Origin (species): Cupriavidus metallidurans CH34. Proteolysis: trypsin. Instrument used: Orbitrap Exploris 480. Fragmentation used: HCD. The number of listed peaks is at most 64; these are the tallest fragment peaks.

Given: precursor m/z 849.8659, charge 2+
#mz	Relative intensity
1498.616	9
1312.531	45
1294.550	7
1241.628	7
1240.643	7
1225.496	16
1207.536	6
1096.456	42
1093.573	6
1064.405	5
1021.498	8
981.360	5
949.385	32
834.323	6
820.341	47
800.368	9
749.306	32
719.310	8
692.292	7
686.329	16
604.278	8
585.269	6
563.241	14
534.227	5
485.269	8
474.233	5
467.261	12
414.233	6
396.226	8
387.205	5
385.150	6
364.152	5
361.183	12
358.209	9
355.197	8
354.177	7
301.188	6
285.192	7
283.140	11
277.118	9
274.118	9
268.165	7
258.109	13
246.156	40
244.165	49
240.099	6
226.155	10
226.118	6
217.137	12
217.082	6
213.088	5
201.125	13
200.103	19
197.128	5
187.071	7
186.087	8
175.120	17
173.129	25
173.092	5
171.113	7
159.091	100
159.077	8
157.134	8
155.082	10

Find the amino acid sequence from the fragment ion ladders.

The precursor at m/z 849.8659 with charge 2+ has a neutral mass of 1697.717 Da.

y series, C-terminal residue first, counted from water plus a proton (19.018):
y1 175.120: +156.102 = R
y2 246.156: +71.036 = A
y3 361.183: +115.027 = D
y5 563.241: +202.058 = a gap that may be A + M, or D + S (this step gives no order)
y6 692.292: +129.051 = E
y7 749.306: +57.014 = G
y8 820.341: +71.035 = A
y9 949.385: +129.044 = E
y10 1096.456: +147.071 = F
y11 1225.496: +129.040 = E
y12 1312.531: +87.035 = S
y13 1498.616: +186.085 = W
From the last y ion to the intact peptide (MH+): 200.11 = a gap that may be L/I + S, or T + V (this step gives no order)

b series, reading in from the N-terminus, initial value a proton (1.007):
b2 201.125: +200.118 = a gap that may be L/I + S, or T + V (this step gives no order)
b3 387.205: +186.080 = W
b4 474.233: +87.028 = S

So far the sequence reads (200.118 Da)WSEFEAGE(202.058 Da)DAR, with masses in place of the unread parts.

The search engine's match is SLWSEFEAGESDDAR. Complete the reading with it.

Gap 200.118 -> SL (200.116)
Gap 202.058 -> SD (202.059)
Calculated mass 1697.717 Da; observed 1697.717 Da.

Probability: 0.99
Assigned peaks: 175.120 [y1], 246.156 [y2], 361.183 [y3], 563.241 [y5], 692.292 [y6], 749.306 [y7], 820.341 [y8], 949.385 [y9], 1096.456 [y10], 1225.496 [y11], 1312.531 [y12], 1498.616 [y13], 201.125 [b2], 387.205 [b3], 474.233 [b4], 585.269 [b5-H2O], 173.129 [a2], 159.077 [int GE-CO], 187.071 [int GE], 217.082 [int SE], 240.099 [int EAG-H2O], 258.109 [int EAG], 274.118 [int WS], 277.118 [int EF], 364.152 [int SEF], 159.091 [Imm-W]